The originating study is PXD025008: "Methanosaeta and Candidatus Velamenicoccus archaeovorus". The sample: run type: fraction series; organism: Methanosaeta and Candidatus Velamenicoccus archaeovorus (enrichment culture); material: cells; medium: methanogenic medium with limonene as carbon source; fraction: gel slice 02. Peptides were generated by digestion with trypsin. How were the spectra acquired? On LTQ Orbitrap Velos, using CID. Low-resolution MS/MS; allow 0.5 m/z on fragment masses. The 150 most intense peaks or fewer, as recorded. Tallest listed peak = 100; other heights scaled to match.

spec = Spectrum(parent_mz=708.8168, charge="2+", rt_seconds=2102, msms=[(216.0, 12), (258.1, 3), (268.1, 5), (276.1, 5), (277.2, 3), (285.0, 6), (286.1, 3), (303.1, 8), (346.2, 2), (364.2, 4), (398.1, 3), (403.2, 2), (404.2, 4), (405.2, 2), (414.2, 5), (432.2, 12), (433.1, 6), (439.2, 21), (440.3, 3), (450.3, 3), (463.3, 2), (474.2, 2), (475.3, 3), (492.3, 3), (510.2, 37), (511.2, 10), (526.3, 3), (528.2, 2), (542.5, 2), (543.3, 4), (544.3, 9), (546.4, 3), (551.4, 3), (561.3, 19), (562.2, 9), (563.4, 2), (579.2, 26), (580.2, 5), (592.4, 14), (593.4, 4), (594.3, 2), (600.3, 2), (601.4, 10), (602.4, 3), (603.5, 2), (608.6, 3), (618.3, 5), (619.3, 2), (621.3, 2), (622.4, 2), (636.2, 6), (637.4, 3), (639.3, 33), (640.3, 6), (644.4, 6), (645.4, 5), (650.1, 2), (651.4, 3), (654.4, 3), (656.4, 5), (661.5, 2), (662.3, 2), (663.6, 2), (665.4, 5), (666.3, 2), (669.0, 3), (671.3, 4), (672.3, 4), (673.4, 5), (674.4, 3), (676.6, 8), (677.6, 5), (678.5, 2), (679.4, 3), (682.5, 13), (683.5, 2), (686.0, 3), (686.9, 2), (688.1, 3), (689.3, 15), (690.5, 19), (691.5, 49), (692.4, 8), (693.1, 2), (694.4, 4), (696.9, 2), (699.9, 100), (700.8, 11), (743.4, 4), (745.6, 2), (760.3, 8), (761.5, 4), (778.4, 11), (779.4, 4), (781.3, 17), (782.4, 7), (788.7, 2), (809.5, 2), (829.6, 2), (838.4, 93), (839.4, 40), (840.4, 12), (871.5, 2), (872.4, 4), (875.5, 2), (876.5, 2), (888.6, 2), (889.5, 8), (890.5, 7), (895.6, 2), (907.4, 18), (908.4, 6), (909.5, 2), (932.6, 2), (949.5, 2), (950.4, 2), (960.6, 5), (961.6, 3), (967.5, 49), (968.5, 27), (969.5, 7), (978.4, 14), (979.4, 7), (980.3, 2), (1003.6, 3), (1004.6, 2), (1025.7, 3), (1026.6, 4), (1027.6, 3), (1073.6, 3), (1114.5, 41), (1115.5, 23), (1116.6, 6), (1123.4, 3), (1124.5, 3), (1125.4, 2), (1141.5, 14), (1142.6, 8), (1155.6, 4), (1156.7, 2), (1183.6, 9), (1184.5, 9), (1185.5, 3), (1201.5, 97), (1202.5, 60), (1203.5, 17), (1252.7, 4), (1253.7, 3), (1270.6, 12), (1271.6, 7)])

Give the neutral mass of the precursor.
1415.619 Da, calculated as (m/z − 1.00728) × 2.

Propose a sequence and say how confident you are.
SQSFEGAAEAYEK, 0.99

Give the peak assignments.
699.9 precursor-H2O++
1201.5 y11+
838.4 y8+
1202.5 y11+ M+1
967.5 y9+
1114.5 y10+
839.4 y8+ M+1
510.2 y4+
639.3 y5+
968.5 y9+ M+1
579.2 b5+
1115.5 y10+ M+1
439.2 y3+
561.3 b5-H2O+
907.4 b9+
781.3 y7+
689.3 b7-H2O+
978.4 b10+
592.4 y11-H2O++
1141.5 b11+
432.2 b4-H2O+
216.0 b2+
1270.6 b12+
778.4 b8+
511.2 y4+ M+1
601.4 y11++
1183.6 y11-H2O+
303.1 b3+
1142.6 b11+ M+1
889.5 b9-H2O+
760.3 b8-H2O+
979.4 b10+ M+1
1271.6 b12+ M+1
782.4 y7+ M+1
640.3 y5+ M+1
285.0 b3-H2O+
908.4 b9+ M+1
636.2 b6+
580.2 b5+ M+1
618.3 b6-H2O+
276.1 y2+
779.4 b8+ M+1
1124.5 b11-NH3+
440.3 y3+ M+1
492.3 y4-H2O+
450.3 b4+
949.5 y9-H2O+
621.3 y5-H2O+
1125.4 b11-NH3+ M+1